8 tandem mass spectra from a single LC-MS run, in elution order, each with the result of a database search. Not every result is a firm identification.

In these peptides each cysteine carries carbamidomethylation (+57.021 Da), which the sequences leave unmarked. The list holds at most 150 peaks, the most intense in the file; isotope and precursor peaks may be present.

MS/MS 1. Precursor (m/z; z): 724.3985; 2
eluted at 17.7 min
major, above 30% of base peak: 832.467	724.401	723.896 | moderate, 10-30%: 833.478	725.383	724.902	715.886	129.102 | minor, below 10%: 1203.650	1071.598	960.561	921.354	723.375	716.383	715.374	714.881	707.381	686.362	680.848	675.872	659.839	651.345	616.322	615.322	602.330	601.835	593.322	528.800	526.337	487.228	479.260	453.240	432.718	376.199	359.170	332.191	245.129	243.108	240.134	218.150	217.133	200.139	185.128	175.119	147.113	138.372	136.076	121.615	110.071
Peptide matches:
- PFNQKPQKFNAK with an M+1 precursor (confidence 99%)
Annotated peaks:
y1 147.11
y2 218.15
y3 332.19
y4 479.26
y7 832.47
y8 960.56
y10²⁺ 601.84
b2 245.13
b3 359.17
b4 487.23
b5 615.32
y1-H2O 129.10
y2-H2O 200.14
y9-NH3 1071.60
y10-NH3²⁺ 593.32
a2 217.13
precursor-NH3²⁺ 715.37
precursor²⁺ 723.90
internal-NQ 243.11
internal-PQKFNA 686.36
b5 iso1 616.32
precursor²⁺ iso1 724.40
precursor²⁺ iso2 724.90
y7 iso1 833.48

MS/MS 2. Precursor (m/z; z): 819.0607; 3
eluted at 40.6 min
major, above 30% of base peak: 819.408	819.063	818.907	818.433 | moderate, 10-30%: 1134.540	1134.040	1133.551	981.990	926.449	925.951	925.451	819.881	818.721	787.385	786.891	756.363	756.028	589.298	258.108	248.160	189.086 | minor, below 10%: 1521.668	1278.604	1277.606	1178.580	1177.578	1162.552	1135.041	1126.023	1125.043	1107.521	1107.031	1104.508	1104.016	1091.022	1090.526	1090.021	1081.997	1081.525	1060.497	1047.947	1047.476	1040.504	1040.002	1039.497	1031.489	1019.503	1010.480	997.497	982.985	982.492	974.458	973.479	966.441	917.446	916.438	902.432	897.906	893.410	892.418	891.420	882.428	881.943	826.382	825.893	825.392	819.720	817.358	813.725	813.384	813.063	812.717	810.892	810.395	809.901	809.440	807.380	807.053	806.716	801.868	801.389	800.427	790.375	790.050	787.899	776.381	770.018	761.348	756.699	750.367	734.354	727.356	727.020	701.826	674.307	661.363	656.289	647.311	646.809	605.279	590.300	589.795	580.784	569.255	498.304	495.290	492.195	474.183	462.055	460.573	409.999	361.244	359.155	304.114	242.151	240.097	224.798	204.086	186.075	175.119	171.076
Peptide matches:
- STSTDISIKNDDGTKDDYHLTK with an M+1 precursor (confidence 99%)
Annotated peaks:
y2 248.16
y3 361.24
y4 498.30
y5 661.36
y6 776.38
y7 891.42
y8 1019.50
y10 1177.58
y10²⁺ 589.30
y11²⁺ 646.81
y13 1521.67
y13²⁺ 761.35
y14²⁺ 825.39
y15²⁺ 881.94
y16²⁺ 925.45
y17²⁺ 981.99
y18²⁺ 1039.50
y19²⁺ 1090.02
y19³⁺ 727.02
y20²⁺ 1133.55
y20³⁺ 756.03
b2 189.09
b5 492.20
b6 605.28
b11 1162.55
b12 1277.61
b19²⁺ 1047.48
b20²⁺ 1104.02
y10-NH3²⁺ 580.78
y16-H2O²⁺ 916.44
y17-NH3²⁺ 973.48
y19-NH3²⁺ 1081.53
y20-NH3²⁺ 1125.04
b2-H2O 171.08
b3-H2O 258.11
b4-H2O 359.16
b5-H2O 474.18
b7-H2O 674.31
b8-H2O 787.39
precursor-H2O³⁺ 812.72
precursor-NH3³⁺ 813.06
precursor³⁺ 818.72
internal-STD 304.11
y10²⁺ iso1 589.80
y10²⁺ iso2 590.30
y11²⁺ iso1 647.31
y19³⁺ iso1 727.36
y20³⁺ iso1 756.36
y20³⁺ iso2 756.70
precursor³⁺ iso1 819.06
y14²⁺ iso1 825.89
y7 iso1 892.42
y16²⁺ iso1 925.95
y16²⁺ iso2 926.45
y17²⁺ iso1 982.49
y17²⁺ iso2 982.99
y18²⁺ iso1 1040.00
y18²⁺ iso2 1040.50
y19²⁺ iso1 1090.53
y19²⁺ iso2 1091.02
y10 iso1 1178.58
b12 iso1 1278.60

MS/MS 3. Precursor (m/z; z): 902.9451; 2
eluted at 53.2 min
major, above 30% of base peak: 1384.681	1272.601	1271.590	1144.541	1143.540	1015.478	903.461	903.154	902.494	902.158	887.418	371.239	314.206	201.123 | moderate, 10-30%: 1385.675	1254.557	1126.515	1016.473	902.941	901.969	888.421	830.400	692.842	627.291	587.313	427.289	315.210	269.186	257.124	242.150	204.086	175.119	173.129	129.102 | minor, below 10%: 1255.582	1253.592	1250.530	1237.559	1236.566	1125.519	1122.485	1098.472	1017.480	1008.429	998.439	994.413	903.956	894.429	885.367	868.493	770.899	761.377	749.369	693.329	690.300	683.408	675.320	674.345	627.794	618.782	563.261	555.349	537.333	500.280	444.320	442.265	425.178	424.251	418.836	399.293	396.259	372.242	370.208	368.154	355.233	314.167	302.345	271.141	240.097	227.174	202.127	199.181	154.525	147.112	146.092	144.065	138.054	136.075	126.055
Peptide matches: unidentified

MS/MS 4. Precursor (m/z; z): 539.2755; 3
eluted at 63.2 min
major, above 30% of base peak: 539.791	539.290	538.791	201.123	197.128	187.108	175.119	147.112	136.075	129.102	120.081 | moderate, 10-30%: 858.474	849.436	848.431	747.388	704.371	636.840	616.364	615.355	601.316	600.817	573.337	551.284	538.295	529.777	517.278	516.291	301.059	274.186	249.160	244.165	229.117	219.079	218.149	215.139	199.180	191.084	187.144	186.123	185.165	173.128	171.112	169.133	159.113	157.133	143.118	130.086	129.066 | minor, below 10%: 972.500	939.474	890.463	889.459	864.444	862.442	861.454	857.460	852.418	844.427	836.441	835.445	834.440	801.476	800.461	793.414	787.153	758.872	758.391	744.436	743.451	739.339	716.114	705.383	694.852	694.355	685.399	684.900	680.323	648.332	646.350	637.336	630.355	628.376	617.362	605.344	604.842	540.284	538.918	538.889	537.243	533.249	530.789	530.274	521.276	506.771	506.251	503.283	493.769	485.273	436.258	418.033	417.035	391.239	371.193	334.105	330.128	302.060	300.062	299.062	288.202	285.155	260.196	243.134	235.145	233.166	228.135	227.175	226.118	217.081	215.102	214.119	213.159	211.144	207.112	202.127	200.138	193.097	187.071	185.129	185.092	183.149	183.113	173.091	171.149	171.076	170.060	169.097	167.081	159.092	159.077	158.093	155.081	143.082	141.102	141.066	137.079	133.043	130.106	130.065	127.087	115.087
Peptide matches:
- VAWVDDEGKVQVNR with an M+1 precursor (confidence 70%)
Annotated peaks:
y1 175.12
y4 516.29
y5 615.36
y6 743.45
y7 800.46
y13²⁺ 758.39
b2 171.11
y1-NH3 158.09
a2 143.12
immonium W 159.09
y5 iso1 616.36
y5 iso2 617.36

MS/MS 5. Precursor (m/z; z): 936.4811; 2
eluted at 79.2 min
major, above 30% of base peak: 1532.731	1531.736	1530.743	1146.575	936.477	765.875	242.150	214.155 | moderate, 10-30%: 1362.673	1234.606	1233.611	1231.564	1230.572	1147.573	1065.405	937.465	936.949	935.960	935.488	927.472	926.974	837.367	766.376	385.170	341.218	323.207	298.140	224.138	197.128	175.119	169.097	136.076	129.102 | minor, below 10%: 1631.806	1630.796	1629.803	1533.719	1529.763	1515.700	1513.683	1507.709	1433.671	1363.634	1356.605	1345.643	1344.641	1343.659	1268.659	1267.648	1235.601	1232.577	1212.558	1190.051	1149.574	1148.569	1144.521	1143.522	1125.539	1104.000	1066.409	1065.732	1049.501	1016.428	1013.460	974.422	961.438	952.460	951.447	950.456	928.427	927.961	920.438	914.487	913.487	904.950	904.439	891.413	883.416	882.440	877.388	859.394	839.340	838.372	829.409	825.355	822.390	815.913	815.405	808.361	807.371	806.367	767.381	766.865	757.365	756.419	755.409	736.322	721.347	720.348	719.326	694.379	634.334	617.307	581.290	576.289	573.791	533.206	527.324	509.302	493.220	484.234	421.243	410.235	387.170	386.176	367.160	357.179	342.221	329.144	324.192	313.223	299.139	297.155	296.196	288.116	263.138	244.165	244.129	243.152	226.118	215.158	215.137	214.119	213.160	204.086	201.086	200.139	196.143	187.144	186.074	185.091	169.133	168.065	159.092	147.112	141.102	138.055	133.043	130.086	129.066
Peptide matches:
- QIVPAESPVITCQCIR with an M+1 precursor (confidence 99%)
Annotated peaks:
y1 175.12
y4 576.29
y5 736.32
y6 837.37
y7 950.46
y9 1146.58
y9²⁺ 573.79
y10 1233.61
y10²⁺ 617.31
y12 1433.67
y13 1530.74
y13²⁺ 765.88
y14 1629.80
y14²⁺ 815.41
b2 242.15
b3 341.22
b5 509.30
y11-H2O 1344.64
y13-NH3²⁺ 757.37
b2-H2O 224.14
b3-H2O 323.21
b3-NH3 324.19
b4-NH3 421.24
a2 214.16
a3 313.22
precursor-H2O²⁺ 926.97
internal-PA-CO 141.10
internal-PA 169.10
internal-VP-CO 169.13
internal-SP 185.09
internal-IT-CO 187.14
internal-VP 197.13
internal-AE 201.09
internal-IV 213.16
internal-IT 215.14
internal-PAE 298.14
internal-PAES 385.17
internal-PAESPV 581.29
immonium C(cam) 133.04
a2 iso1 215.16
b2 iso1 243.15
b3 iso1 342.22
internal-PAES iso1 386.18
y13²⁺ iso1 766.38
y14²⁺ iso1 815.91
y6 iso1 838.37
precursor-H2O²⁺ iso1 927.47
y9 iso1 1147.57
y9 iso2 1148.57
y9 iso3 1149.57
y10 iso1 1234.61
y10 iso2 1235.60
y11-H2O iso1 1345.64
y13 iso1 1531.74
y13 iso2 1532.73
y14 iso1 1630.80
y14 iso2 1631.81

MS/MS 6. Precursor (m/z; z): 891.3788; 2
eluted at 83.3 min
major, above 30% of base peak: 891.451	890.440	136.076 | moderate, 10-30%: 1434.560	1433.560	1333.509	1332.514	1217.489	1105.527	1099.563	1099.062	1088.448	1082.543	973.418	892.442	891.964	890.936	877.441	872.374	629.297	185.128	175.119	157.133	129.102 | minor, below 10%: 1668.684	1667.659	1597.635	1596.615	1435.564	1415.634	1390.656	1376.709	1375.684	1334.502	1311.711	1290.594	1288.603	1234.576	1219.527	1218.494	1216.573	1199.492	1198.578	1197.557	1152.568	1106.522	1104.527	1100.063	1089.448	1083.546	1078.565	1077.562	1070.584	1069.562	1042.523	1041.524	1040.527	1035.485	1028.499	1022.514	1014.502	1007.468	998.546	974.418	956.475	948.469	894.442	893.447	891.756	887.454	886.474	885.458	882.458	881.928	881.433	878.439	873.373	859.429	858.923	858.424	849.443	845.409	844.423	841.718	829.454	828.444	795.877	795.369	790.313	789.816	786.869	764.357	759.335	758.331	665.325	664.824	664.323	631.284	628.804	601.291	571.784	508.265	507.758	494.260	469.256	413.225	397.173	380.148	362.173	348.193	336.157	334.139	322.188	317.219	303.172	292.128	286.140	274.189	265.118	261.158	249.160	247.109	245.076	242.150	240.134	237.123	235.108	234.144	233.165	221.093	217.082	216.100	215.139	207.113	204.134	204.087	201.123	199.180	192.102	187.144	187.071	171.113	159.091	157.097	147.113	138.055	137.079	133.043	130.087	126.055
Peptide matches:
- IAYTDEDTNECFFR with an M+1 precursor (confidence 99%)
Annotated peaks:
y1 175.12
y2 322.19
y3 469.26
y5 758.33
y6 872.37
y7 973.42
y8 1088.45
y9 1217.49
y10 1332.51
y11 1433.56
y12 1596.62
y13 1667.66
b2 185.13
b3 348.19
y9-H2O 1199.49
y12-H2O²⁺ 789.82
a2 157.13
internal-AYT 336.16
internal-YTD 380.15
immonium C(cam) 133.04
immonium Y 136.08
immonium Y iso1 137.08
y5 iso1 759.34
y12-H2O²⁺ iso1 790.31
y6 iso1 873.37
y7 iso1 974.42
y8 iso1 1089.45
y9 iso1 1218.49
y10 iso1 1333.51
y10 iso2 1334.50
y11 iso1 1434.56
y11 iso2 1435.56

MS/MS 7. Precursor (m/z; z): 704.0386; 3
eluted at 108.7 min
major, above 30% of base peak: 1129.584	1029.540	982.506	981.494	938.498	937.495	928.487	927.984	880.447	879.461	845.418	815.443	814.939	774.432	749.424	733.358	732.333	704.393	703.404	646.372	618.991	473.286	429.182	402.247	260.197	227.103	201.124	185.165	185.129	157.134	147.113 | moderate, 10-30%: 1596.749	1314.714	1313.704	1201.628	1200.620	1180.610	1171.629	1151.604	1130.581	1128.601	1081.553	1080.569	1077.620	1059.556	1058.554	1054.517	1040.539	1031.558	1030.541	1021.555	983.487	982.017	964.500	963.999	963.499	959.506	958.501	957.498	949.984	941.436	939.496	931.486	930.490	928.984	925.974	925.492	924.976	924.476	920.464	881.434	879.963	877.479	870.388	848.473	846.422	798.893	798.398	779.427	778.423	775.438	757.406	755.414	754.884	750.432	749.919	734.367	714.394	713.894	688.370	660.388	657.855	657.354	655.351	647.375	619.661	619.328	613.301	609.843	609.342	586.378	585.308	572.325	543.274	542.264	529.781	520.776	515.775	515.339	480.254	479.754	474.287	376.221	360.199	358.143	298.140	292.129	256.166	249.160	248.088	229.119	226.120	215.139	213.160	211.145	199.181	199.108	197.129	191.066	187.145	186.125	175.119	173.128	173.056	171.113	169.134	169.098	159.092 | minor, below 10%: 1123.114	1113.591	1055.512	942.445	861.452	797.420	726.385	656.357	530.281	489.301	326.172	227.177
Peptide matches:
- YRPEADILAVTFDELTQK with an M+1 precursor (confidence 99%)
Annotated peaks:
y1 147.11
y3 376.22
y4 489.30
y7 880.45
y8 981.49
y9 1080.57
y10 1151.60
b6 732.33
b7 845.42
b8 958.50
b8²⁺ 479.75
b9 1029.54
b10 1128.60
b8²⁺ iso1 480.25
b7 iso1 846.42
b8 iso1 959.51
b9 iso1 1030.54

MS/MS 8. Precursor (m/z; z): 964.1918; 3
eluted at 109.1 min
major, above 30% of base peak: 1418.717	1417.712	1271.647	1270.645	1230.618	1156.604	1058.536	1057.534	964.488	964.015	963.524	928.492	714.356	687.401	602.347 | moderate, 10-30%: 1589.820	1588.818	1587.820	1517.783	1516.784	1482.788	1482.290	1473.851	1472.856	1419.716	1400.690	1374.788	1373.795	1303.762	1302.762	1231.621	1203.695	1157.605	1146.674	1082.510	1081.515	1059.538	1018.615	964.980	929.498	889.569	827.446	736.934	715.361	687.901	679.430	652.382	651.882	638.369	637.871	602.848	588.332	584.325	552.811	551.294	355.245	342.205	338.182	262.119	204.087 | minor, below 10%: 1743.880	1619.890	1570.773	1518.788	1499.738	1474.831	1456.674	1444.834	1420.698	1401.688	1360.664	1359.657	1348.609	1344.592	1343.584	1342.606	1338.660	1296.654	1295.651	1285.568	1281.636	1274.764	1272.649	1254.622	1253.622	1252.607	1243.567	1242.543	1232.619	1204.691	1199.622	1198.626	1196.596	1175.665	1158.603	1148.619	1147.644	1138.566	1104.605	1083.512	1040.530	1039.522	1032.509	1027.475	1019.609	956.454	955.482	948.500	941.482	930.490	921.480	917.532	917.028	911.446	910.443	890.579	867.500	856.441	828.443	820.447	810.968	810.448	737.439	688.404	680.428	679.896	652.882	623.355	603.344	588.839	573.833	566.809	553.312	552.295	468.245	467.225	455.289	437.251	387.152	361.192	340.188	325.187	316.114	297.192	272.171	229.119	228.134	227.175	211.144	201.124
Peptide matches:
- VVRPGGLPIEQGVAVFNVETLYNVYR with an M+1 precursor (confidence 99%)
Annotated peaks:
y2 338.18
y3 437.25
y4 551.29
y5 714.36
y6 827.45
y7 928.49
y8 1057.53
y9 1156.60
y10 1270.65
y11 1417.71
y12 1516.78
y13 1587.82
y15 1743.88
b3 355.25
b7 679.43
b9 889.57
b10 1018.62
b11 1146.67
b11²⁺ 573.83
b12 1203.70
b12²⁺ 602.35
b13 1302.76
b13²⁺ 651.88
b14 1373.80
b14²⁺ 687.40
b15 1472.86
b15²⁺ 736.93
b17²⁺ 867.50
b18²⁺ 917.03
y8-H2O 1039.52
y10-NH3 1253.62
y11-NH3 1400.69
y12-NH3 1499.74
y13-NH3 1570.77
a13 1274.76
internal-VE-CO 201.12
internal-LP 211.14
internal-GGL 228.13
internal-VE 229.12
internal-FN 262.12
internal-PGGL 325.19
internal-PIE 340.19
internal-PIEQ 468.25
y4 iso1 552.30
b12²⁺ iso1 602.85
b12²⁺ iso2 603.34
b13²⁺ iso1 652.38
b13²⁺ iso2 652.88
b7 iso1 680.43
b14²⁺ iso1 687.90
b14²⁺ iso2 688.40
y5 iso1 715.36
b15²⁺ iso1 737.44
y6 iso1 828.44
b9 iso1 890.58
b18²⁺ iso1 917.53
y7 iso1 929.50
b10 iso1 1019.61
y8-H2O iso1 1040.53
y8 iso1 1058.54
y8 iso2 1059.54
y9 iso1 1157.61
y9 iso2 1158.60
b12 iso1 1204.69
y10-NH3 iso1 1254.62
y10 iso1 1271.65
y10 iso2 1272.65
b13 iso1 1303.76
b14 iso1 1374.79
y11-NH3 iso1 1401.69
y11 iso1 1418.72
y11 iso2 1419.72
b15 iso1 1473.85
y12 iso1 1517.78
y12 iso2 1518.79
y13 iso1 1588.82
y13 iso2 1589.82

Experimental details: For digestion, trypsin was used.